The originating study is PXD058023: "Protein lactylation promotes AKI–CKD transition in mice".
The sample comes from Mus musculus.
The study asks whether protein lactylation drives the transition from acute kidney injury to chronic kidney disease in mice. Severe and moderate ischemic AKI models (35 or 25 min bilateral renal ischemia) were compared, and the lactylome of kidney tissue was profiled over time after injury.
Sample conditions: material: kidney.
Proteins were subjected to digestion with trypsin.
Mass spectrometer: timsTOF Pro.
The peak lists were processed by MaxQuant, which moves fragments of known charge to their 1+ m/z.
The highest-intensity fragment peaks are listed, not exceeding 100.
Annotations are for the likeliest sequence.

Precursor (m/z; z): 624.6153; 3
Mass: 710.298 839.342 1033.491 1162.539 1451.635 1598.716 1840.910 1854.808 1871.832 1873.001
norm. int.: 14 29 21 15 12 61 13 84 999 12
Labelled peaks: 710.298 is y6; 839.342 is y7; 1033.491 is b7; 1162.539 is b8; 1451.635 is y11; 1598.716 is y12; 1871.832 is prec
ID: C(cam)LFNHK(hib)FEESMSEK
Chance of being right: 40%